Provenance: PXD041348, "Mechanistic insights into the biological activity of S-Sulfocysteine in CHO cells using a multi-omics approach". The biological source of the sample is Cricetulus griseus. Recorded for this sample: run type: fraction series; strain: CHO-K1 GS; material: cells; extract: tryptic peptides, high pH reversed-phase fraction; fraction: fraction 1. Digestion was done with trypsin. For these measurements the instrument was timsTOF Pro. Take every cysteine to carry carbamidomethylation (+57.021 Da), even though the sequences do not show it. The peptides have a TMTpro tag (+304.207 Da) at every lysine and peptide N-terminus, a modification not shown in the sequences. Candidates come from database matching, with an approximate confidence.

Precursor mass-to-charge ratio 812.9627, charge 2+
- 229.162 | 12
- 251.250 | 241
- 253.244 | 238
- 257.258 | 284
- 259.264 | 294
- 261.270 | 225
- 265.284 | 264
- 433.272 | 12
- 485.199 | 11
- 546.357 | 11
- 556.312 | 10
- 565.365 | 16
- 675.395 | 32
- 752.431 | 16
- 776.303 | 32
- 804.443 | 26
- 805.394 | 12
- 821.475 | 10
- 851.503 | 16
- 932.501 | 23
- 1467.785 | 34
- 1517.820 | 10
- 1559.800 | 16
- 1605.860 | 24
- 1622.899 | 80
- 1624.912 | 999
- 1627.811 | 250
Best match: QIEEQQNK
Reliability: probable, 90%
PTMs: only the fixed ones; Monoisotopic mass: 1623.9077 Da; Intensity explained: 35%; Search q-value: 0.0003; Measured neutral mass: 1623.911 Da; Order taken from the database: N7-K8
Matched peaks:
b1+	433.272
b2+	546.357
y2+	565.365
b3+	675.395
b4+	804.443
y4+	821.475
b5+	932.501
precursor+	1624.912